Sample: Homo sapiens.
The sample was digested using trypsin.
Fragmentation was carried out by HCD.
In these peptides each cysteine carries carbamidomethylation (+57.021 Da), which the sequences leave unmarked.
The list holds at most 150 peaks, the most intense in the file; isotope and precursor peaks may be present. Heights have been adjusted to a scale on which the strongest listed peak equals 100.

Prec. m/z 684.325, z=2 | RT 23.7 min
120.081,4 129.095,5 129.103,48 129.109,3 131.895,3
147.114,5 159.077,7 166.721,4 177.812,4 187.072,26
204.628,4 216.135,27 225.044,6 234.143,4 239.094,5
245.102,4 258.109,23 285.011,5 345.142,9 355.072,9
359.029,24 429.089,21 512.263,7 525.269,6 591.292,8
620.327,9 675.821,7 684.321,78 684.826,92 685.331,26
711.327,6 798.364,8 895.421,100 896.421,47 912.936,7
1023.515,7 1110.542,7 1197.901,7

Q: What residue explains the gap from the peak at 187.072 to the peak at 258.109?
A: Subtraction gives 71.037, which matches the residue mass of alanine (A) (71.037).

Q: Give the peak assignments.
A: {"147.114": "y1", "234.143": "y2", "525.269": "y5", "711.327": "y7", "798.364": "y8", "895.421": "y9", "1023.515": "y10", "512.263": "y10²⁺", "1110.542": "y11", "591.292": "y12²⁺", "187.072": "b2", "258.109": "b3", "345.142": "b4", "129.103": "y1-H2O", "216.135": "y2-H2O", "159.077": "a2", "675.821": "p-NH3²⁺", "120.081": "imm F", "896.421": "y9 isotope"}

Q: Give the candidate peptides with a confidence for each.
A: DAASKPSGEGSFSK
How sure: firm, 99%

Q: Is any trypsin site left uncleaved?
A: Count: 0.

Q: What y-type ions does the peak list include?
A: y1, y2, y5, y7, y8, y9, y10, y11 and y12.

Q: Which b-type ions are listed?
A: b2, b3 and b4.